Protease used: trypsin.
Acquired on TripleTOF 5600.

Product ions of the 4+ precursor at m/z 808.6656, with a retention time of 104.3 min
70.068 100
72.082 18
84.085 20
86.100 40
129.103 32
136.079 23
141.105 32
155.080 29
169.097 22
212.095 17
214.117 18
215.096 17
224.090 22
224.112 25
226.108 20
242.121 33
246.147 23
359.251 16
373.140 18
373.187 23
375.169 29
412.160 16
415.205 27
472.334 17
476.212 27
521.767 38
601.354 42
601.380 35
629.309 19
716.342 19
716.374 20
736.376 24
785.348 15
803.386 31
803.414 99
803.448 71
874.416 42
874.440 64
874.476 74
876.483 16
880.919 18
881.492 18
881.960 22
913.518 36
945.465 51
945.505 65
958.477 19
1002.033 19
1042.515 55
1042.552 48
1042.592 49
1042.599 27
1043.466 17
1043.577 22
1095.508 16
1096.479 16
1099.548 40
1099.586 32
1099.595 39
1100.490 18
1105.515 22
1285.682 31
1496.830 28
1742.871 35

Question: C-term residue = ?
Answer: Arginine (R)

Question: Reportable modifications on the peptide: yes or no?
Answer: Nope.

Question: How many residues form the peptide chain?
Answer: A total of 29 residues.

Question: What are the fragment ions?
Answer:
246.147  y2 +AR
359.251  y3 +L
472.334  y4 +L
601.354  y5 +E
716.374  y6 +D
803.414  y7 +S
874.476  y8 +A
945.505  y9 +A
1042.552  y10 +P
521.767  y10(2+)
1099.586  y11 +G
736.376  y15(2+)
913.518  b7
1285.682  b10 +PQF
1496.830  b12 +PN
880.919  b14(2+) +YT
1095.508  b19(2+)
958.477  b26(3+)
1742.871  b14-H2O
373.187  internal-PQF
375.169  internal-PNY
415.205  internal-LWD
476.212  internal-PNYT
70.068  Imm-P

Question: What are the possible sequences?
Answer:
1) KLWDIEKPQFPNYTPGSMGPAASDELLAR 99%

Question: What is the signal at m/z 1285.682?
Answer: The peak at m/z 1285.682 comes from b10, that is, the first 10 residues (KLWDIEKPQF), charge 1+.